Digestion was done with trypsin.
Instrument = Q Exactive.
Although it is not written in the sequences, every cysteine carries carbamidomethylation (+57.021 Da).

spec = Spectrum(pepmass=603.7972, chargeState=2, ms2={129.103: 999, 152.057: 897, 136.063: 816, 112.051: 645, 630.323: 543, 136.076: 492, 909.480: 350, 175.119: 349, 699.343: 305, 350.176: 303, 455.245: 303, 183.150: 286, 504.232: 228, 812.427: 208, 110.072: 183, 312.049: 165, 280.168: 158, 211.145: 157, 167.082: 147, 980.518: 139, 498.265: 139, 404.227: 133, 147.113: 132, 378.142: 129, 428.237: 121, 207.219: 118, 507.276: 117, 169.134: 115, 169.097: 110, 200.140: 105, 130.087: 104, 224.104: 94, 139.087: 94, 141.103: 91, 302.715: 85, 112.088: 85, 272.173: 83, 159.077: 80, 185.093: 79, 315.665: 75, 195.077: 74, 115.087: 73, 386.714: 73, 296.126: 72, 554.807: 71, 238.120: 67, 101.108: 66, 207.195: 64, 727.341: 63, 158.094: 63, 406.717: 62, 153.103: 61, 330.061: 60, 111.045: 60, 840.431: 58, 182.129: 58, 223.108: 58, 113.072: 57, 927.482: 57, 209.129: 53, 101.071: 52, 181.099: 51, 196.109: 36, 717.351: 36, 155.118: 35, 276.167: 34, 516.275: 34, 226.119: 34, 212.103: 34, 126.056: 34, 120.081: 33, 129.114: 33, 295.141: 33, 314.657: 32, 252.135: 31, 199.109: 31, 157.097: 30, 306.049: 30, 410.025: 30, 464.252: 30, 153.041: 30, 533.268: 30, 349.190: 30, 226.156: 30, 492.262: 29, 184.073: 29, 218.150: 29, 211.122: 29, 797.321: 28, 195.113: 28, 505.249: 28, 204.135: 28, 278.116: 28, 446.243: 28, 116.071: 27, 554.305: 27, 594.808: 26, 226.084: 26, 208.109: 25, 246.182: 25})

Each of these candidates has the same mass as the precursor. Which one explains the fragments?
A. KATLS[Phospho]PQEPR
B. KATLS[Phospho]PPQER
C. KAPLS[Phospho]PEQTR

C, which is KAPLS[Phospho]PEQTR.

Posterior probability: 99%
Annotation: 175.12 = y1 +R, 276.17 = y2 +T, 404.23 = y3 +Q, 533.27 = y4 +E, 630.32 = y5 +P, 315.67 = y5++, 797.32 = y6 +S[Phospho], 504.23 = y8++ +PL, 200.14 = b2 +KA, 158.09 = y1-NH3, 699.34 = y6-H3PO4, 350.18 = y6-H3PO4++, 812.43 = y7-H3PO4, 406.72 = y7-H3PO4++, 909.48 = y8-H3PO4, 455.25 = y8-H3PO4++, 980.52 = y9-H3PO4, 182.13 = b2-H2O, 280.17 = b3-NH3, 101.11 = a1, 554.81 = precursor-H3PO4++, 378.14 = internal PLS[Phospho], 101.07 = immonium Q, 112.09 = immonium R-NH3, 129.11 = immonium R